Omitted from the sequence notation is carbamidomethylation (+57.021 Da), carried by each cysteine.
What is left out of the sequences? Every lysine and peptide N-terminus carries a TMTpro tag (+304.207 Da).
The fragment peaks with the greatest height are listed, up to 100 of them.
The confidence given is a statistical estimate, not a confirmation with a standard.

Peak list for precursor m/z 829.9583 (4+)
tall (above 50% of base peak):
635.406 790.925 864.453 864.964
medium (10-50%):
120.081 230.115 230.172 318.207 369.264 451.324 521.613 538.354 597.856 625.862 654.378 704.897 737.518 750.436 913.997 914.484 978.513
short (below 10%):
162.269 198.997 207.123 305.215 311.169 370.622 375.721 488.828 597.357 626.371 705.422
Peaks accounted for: 451.324 [y1]; 538.354 [y2]; 635.406 [y3]; 318.207 [y3++]; 750.436 [y4]; 375.721 [y4++]; 737.518 [b1]; 369.264 [b1++]; 488.828 [b4++]; 597.357 [b6++]; 625.862 [b7++]; 654.378 [b8++]; 704.897 [b9++]; 790.925 [b11++]; 864.453 [b12++]; 913.997 [b13++]; 978.513 [b14++]; 120.081 [Imm-F]; 305.215 [intact tag]; 597.856 [b6++ M+1]
Best candidate: KPAAGCGGTGDFVELLGGTGLDPSK
Probability correct: 99%
Cleavages seen: 14 of 24
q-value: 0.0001
Neutral mass: 3315.804 Da
Order not fixed by the main ion series: P2-A4, G5-C6, G10-D11, L15-L21

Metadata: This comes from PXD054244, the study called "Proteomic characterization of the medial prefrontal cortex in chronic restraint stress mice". The sample under study is from Mus musculus. Experimental condition: material: medial prefrontal cortex. Cleaved with trypsin. MS used: Orbitrap Fusion Lumos.